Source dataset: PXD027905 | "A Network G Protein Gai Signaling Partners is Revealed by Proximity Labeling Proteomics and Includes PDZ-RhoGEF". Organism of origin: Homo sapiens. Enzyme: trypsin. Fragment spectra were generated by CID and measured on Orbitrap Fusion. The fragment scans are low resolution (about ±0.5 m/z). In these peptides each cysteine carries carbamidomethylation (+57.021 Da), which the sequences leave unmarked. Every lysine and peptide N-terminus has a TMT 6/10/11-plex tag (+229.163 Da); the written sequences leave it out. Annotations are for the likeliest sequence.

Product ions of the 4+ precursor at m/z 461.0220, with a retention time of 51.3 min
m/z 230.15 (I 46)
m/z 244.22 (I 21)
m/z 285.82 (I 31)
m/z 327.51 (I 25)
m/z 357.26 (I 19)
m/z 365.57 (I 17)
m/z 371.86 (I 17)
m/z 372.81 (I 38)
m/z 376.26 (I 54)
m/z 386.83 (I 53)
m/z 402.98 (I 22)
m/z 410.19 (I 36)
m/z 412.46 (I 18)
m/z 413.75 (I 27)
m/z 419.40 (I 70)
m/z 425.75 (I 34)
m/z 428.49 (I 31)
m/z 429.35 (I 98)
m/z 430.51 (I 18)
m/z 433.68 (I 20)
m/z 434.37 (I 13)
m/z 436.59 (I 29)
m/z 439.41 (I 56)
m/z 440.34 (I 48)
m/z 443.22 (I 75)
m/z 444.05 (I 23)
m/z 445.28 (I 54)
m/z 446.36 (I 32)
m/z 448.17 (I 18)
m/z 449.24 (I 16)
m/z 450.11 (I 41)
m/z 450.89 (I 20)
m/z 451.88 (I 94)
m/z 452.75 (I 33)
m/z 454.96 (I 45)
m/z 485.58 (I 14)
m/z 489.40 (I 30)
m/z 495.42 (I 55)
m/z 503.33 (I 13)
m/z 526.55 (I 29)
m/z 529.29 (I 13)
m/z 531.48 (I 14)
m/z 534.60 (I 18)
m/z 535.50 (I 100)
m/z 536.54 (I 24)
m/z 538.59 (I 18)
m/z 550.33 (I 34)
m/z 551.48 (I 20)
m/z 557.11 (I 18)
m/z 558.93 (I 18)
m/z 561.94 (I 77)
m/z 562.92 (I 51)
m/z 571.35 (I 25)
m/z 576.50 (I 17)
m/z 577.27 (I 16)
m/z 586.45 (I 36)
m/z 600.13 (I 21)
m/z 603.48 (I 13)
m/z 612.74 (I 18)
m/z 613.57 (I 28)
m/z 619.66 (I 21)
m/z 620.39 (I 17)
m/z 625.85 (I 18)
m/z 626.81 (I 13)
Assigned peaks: y7^2 at 535.50; y1 at 376.26; b4^2 at 386.83; y3 at 586.45; b7^2 at 550.33; y2 at 489.40; y5^2 at 436.59; y8^2 at 600.13
Sequences that fit:
1. REQEPTERPLK [95%]
Modifications: only the fixed ones
Elemental formula: C74[13C]8H139N21[15N]2O24
Mass error: +0.9 ppm
Explained intensity: 17%
Source protein: Death-inducer obliterator 1 (DIDO1, Q9BTC0)
Protein positions: 172-182
Residues whose order the peaks leave open: R1-Q3, P5-T6